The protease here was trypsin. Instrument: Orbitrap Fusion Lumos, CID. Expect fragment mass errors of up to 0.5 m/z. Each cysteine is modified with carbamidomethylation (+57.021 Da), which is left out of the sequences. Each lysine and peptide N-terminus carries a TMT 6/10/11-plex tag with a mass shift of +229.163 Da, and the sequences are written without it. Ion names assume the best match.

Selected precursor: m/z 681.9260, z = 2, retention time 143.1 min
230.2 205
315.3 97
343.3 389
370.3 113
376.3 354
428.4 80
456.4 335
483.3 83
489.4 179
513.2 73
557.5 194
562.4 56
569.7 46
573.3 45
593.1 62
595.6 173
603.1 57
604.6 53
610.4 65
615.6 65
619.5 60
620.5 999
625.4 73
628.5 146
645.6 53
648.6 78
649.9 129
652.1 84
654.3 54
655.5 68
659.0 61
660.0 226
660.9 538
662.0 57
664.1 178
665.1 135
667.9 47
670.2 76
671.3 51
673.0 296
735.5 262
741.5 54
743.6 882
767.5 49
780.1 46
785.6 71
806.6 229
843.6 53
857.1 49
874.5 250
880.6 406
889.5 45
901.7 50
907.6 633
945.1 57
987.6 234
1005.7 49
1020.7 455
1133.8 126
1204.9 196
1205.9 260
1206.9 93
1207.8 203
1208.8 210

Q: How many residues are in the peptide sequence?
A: 8 residues.

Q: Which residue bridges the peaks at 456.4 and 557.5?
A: The difference is 101.1, which corresponds to threonine (T), residue mass 101.0.

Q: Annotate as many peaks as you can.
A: 620.5 is y3, 743.6 is b5, 907.6 is y6, 1020.7 is y7, 343.3 is b1, 376.3 is y1, 456.4 is b2, 673.0 is prec-H2O(2+), 735.5 is y4, 874.5 is b6, 987.6 is b7, 806.6 is y5, 557.5 is b3, 489.4 is y2, 628.5 is b4, 315.3 is a1, 428.4 is a2

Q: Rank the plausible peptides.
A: LITADMIK
Est. probability: 0.99
Other possibilities: none found

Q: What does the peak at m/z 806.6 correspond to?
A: m/z 806.6 is labelled y5, which refers to the last 5 residues (ADMIK), charge 1+.

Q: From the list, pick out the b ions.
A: b1, b2, b3, b4, b5, b6 and b7.

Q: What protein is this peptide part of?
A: Bifunctional methylenetetrahydrofolate dehydrogenase/cyclohydrolase, mitochondrial (MTHFD2, P13995), residues 259 to 266.